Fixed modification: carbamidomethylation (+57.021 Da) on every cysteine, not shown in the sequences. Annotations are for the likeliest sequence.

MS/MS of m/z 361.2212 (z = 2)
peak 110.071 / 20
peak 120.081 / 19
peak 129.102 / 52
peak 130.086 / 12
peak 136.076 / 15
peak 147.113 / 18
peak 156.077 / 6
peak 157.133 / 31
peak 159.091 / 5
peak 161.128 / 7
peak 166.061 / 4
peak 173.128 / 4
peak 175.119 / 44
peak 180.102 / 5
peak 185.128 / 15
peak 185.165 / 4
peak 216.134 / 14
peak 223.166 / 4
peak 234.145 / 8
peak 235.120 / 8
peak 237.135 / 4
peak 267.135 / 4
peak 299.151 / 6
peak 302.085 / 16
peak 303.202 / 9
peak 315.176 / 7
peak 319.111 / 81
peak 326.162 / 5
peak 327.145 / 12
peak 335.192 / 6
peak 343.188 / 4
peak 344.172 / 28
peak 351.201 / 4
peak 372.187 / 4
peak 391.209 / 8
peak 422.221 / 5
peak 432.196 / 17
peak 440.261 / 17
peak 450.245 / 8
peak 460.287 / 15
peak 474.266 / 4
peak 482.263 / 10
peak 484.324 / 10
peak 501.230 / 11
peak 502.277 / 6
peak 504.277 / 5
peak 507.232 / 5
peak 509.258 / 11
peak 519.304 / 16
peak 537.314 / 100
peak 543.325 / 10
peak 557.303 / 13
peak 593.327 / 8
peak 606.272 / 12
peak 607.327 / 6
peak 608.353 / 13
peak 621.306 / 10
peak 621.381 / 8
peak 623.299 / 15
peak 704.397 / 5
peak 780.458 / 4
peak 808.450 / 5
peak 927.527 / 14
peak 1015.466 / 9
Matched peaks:
  147.113 y1+ +K
  303.202 y3+ +GV
  440.261 y4+ +H
  537.314 y5+ +P
  608.353 y6+ +A
  185.128 b2+ +LA
  129.102 y1-H2O+
  130.086 y1-NH3+
  157.133 a2+
  391.209 int PHGV
  110.071 Imm-H
Likeliest peptide: LAPHGVK, near certain, 99%
Mods: none | Molecular formula: C33H56N10O8 | Bond coverage: 5 of 6 | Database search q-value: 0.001 | Neutral mass: 720.428 Da | Cleavage: one end was not made by the enzyme

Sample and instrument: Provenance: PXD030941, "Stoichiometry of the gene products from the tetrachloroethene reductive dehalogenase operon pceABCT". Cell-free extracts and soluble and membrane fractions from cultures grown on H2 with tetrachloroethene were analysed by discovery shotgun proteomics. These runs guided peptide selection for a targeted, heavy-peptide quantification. Sonication lysis, ultracentrifugation into soluble and membrane fractions, RapiGest, reduction/alkylation, Trypsin/LysC digestion, C18 stage tip; nanoLC C18 150 min gradient on Orbitrap Exploris 480, DDA top10 HCD. Enzyme: trypsin. Instrument = Orbitrap Exploris 480.